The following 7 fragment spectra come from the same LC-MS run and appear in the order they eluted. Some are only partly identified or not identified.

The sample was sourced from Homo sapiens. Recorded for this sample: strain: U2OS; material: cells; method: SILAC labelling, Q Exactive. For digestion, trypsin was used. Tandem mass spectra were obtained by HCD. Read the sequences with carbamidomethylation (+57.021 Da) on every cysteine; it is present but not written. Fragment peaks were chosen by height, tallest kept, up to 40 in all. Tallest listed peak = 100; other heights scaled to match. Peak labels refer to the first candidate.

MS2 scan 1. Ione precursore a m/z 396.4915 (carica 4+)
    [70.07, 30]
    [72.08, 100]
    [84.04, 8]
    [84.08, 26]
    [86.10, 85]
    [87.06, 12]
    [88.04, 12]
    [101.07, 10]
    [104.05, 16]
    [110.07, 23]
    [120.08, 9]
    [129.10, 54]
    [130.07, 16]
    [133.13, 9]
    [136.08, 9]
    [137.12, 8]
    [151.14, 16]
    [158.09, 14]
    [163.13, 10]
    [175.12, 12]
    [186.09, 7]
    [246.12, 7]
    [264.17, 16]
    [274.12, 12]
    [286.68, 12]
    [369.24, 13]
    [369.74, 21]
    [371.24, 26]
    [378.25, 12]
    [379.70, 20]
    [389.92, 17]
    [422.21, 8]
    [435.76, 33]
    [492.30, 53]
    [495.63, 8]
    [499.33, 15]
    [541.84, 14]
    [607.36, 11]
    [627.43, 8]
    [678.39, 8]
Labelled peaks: 175.12 [y1 +R]; 371.24 [y3 +PV]; 499.33 [y4 +K]; 627.43 [y5 +K]; 378.25 [y6^2 +Q]; 435.76 [y7^2 +D]; 492.30 [y8^2 +I]; 541.84 [y9^2 +V]; 678.39 [y11^2 +SW]; 158.09 [y1-17]; 369.74 [y6-17^2]; 246.12 [int SW-28]; 274.12 [int SW]; 70.07 [imm. P]; 72.08 [imm. V]; 84.04 [imm. Q-17]; 84.08 [imm. K-17]; 86.10 [imm. L/I]; 88.04 [imm. D]; 101.07 [imm. Q]
Suggested sequence: VKSWVIDQKKPVR
Probability correct: 99%
Intensity explained: 63%; Protein match: Obg-like ATPase 1 (OLA1, Q9NTK5); Protein's organism: Homo sapiens

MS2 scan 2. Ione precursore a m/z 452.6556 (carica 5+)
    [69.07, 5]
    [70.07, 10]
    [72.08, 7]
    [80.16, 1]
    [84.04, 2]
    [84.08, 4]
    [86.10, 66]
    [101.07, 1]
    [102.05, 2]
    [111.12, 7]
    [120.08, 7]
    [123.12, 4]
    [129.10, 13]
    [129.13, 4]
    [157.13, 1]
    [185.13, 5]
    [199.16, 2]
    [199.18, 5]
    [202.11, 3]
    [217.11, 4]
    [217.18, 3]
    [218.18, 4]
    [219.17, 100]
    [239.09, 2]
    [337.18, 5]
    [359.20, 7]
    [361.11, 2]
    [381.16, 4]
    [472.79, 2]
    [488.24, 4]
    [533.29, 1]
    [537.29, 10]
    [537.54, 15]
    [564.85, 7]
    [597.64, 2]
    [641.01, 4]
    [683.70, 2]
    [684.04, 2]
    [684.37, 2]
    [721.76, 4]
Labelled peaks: 359.20 [y3 +PSR]; 488.24 [y4 +E]; 337.18 [y6^2 +GK]; 641.01 [y16^3]; 683.70 [y17^3 +K]; 70.07 [imm. P]; 72.08 [imm. V]; 84.04 [imm. E-18]; 84.08 [imm. K-17]; 86.10 [imm. L/I]; 101.07 [imm. Q]; 102.05 [imm. E]; 120.08 [imm. F]
Suggested sequence: IPKIQQLVKEFFN(+0.98)GKEPSR
Probability correct: 70%
Could also be: IPKIQQ(+0.98)LVKEFFNGKEPSR (prob. 10%); IPKIQ(+0.98)QLVKEFFNGKEPSR (prob. 10%)
Protein match: Endoplasmic reticulum chaperone BiP (HSPA5, P11021); Protein's organism: Homo sapiens

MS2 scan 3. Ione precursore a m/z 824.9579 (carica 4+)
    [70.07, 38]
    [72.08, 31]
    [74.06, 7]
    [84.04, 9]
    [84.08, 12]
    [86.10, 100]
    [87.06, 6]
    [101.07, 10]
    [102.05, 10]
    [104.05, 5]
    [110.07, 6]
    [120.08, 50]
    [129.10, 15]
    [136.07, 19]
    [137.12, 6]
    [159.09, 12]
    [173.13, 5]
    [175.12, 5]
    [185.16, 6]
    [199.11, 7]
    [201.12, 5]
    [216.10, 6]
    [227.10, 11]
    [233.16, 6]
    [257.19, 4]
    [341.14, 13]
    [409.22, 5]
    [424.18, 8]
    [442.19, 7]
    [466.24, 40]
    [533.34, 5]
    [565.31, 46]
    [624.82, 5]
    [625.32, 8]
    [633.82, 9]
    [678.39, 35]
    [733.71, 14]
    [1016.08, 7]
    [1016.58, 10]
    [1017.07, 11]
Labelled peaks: 175.12 [y1 +R]; 409.22 [y3 +YA]; 466.24 [y4 +G]; 565.31 [y5 +V]; 678.39 [y6 +I]; 633.82 [y11^2]; 257.19 [b2 +KK]; 129.10 [b2^2]; 533.34 [b4 +IY]; 1016.08 [b16^2]; 624.82 [y11-18^2]; 625.32 [y11-17^2]; 199.11 [int PT]; 216.10 [int NT]; 227.10 [int PE]; 341.14 [int PEN]; 442.19 [int PENT]; 70.07 [imm. P]; 72.08 [imm. V]; 74.06 [imm. T]; 84.04 [imm. E-18]; 84.08 [imm. K-17]; 86.10 [imm. L/I]; 87.06 [imm. N]; 102.05 [imm. E]; 120.08 [imm. F]; 136.07 [imm. Y]; 159.09 [imm. W]; 1016.58 [b16^2 M+1]
Suggested sequence: KKIYPTIWWLFRDGLLPENTFIVGYAR
Probability correct: 90%
Intensity explained: 86%; Protein match: Glucose-6-phosphate 1-dehydrogenase (G6PD, P11413); Protein's organism: Homo sapiens

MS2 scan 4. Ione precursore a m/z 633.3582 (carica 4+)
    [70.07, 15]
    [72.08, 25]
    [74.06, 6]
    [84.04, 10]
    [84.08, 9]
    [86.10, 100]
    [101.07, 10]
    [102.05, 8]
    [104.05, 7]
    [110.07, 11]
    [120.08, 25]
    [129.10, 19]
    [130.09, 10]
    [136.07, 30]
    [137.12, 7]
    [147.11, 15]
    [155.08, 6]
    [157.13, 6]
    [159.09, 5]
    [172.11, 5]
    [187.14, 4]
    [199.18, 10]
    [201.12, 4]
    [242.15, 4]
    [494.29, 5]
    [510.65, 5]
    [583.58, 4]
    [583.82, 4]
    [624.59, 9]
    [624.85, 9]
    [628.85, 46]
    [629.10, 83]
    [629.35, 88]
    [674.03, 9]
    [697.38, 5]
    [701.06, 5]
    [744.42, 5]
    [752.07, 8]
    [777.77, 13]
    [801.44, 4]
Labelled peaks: 147.11 [y1 +K]; 74.06 [y1^2]; 494.29 [y4 +AYL]; 510.65 [y13^3]; 701.06 [y18^3]; 777.77 [y20^3 +TE]; 583.58 [y20^4]; 801.44 [y21^3 +A]; 129.10 [y1-18]; 130.09 [y1-17]; 101.07 [a1]; 172.11 [a2]; 628.85 [parent-18^4]; 629.10 [parent-17^4]; 72.08 [imm. V]; 84.04 [imm. E-18]; 84.08 [imm. K-17]; 86.10 [imm. L/I]; 102.05 [imm. E]; 136.07 [imm. Y]; 629.35 [parent-17^4 M+1]
Suggested sequence: QATENAKEEVRRILGLLDAYLK
Probability correct: 90%
Intensity explained: 77%; Protein match: Elongation factor 1-gamma (EEF1G, P26641); Protein's organism: Homo sapiens

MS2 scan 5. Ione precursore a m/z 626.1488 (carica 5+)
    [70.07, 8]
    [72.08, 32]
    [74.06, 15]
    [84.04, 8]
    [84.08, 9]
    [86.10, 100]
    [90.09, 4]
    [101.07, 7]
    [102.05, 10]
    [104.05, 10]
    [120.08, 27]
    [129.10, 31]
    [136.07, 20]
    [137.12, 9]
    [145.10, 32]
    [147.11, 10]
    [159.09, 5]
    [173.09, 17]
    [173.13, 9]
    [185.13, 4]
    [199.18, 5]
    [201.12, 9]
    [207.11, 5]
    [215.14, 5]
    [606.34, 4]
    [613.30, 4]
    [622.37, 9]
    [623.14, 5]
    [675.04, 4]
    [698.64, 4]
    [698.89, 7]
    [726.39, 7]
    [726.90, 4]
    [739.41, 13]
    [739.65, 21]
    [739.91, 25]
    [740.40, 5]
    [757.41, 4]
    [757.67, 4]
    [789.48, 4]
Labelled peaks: 147.11 [y1 +K]; 74.06 [y1^2]; 789.48 [y7]; 726.39 [y13^2]; 173.09 [b2 +TA]; 129.10 [y1-18]; 145.10 [a2]; 173.13 [int LS-28]; 185.13 [int LA]; 201.12 [int LS]; 215.14 [int TI]; 84.04 [imm. E-18]; 84.08 [imm. K-17]; 86.10 [imm. L/I]; 102.05 [imm. E]; 104.05 [imm. M]; 120.08 [imm. F]; 136.07 [imm. Y]
Suggested sequence: TAYGKDLIKDLKSELSGNFEKTILALMK
Probability correct: 60%

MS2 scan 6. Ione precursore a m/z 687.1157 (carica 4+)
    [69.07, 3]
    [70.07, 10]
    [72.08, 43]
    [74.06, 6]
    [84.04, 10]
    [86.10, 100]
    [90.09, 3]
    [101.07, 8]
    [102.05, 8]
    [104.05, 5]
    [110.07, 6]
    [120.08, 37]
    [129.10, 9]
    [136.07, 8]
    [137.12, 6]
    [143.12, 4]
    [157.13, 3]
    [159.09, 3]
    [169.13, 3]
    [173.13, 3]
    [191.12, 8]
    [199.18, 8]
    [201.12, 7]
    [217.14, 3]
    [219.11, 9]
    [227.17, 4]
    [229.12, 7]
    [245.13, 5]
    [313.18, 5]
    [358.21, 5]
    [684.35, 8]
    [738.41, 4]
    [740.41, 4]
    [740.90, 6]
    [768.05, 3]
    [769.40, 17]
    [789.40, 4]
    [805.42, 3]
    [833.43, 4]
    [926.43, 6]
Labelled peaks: 684.35 [y11^2]; 740.90 [y12^2 +I]; 769.40 [y13^2 +G]; 833.43 [y14^2 +Q]; 805.42 [y21^3]; 219.11 [b2 +FA]; 191.12 [a2]; 173.13 [int LS-28]; 199.18 [int LL-28]; 201.12 [int LS]; 227.17 [int LL]; 84.04 [imm. E-18]; 86.10 [imm. L/I]; 101.07 [imm. Q]; 102.05 [imm. E]; 120.08 [imm. F]
Suggested sequence: FALLKGSFSEQGINEFLRELSFGR
Probability correct: 90%
Intensity explained: 60%; Protein match: Protein disulfide-isomerase A6 (PDIA6, Q15084); Protein's organism: Homo sapiens

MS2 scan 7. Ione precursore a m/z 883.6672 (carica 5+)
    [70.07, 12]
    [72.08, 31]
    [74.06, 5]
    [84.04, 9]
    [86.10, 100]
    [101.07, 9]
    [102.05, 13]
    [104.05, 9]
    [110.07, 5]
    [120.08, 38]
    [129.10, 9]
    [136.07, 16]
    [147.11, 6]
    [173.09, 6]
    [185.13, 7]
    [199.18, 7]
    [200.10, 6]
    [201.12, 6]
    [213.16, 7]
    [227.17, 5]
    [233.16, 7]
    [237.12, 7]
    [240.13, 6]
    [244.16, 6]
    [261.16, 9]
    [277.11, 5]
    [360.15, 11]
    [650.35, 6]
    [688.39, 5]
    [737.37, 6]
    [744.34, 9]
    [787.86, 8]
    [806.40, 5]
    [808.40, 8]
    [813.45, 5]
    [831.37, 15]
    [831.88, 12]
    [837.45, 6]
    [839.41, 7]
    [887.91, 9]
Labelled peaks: 839.41 [y7]; 744.34 [y13^2]; 787.86 [y14^2 +S]; 831.37 [y15^2 +S]; 887.91 [y16^2 +L]; 240.13 [b2-17]; 120.08 [b2-18^2]; 101.07 [a1]; 173.09 [int TA]; 185.13 [int AL]; 199.18 [int LL-28]; 201.12 [int LS]; 213.16 [int LV]; 227.17 [int LL]; 233.16 [int LF-28]; 261.16 [int LF]; 277.11 [int FE]; 70.07 [imm. P]; 72.08 [imm. V]; 74.06 [imm. T]; 84.04 [imm. E-18]; 86.10 [imm. L/I]; 102.05 [imm. E]; 110.07 [imm. H]
Suggested sequence: QKAEADKNDKAVKDLVVLLFETALLSSGFSLEDPQTHSNR
Probability correct: 60%